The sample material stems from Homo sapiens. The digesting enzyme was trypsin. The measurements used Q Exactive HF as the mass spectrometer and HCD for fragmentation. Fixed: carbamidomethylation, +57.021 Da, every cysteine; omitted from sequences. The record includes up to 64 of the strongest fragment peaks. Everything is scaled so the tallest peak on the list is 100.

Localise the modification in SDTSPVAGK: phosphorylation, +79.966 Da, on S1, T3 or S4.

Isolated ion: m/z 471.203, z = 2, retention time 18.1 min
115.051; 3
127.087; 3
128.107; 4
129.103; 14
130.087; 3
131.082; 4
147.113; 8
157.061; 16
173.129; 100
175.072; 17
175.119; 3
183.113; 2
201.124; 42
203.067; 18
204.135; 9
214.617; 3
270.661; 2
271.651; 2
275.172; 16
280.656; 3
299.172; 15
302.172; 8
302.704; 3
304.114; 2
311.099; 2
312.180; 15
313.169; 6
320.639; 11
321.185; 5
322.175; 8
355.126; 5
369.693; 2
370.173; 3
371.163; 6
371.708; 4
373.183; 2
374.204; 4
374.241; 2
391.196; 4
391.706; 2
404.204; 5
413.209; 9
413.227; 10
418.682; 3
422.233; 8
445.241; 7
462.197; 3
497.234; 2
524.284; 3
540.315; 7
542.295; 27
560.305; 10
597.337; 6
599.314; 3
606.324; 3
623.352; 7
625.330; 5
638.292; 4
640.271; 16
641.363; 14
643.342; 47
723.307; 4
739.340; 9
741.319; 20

With the modification at S4, the peptide reads SDTS(+79.97)PVAGK. Placement on S4 fits b3 at 304.114 and y6 at 638.292; placement on T3 does not. b2 at 203.067, y6 at 638.292 and y7 at 739.340 will fit S4 but will not fit S1.

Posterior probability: 0.99
Fragment assignments:
- y1, 147.113
- y2, 204.135
- y3, 275.172
- y4, 374.241
- y6, 638.292
- y7, 739.340
- y7(2+), 370.173
- b2, 203.067
- b3, 304.114
- y1-18, 129.103
- y1-17, 130.087
- y6-98, 540.315
- y6-98(2+), 270.661
- y7-98, 641.363
- y7-98(2+), 321.185
- y8-18(2+), 418.682
- a2, 175.072
- precursor-18(2+), 462.197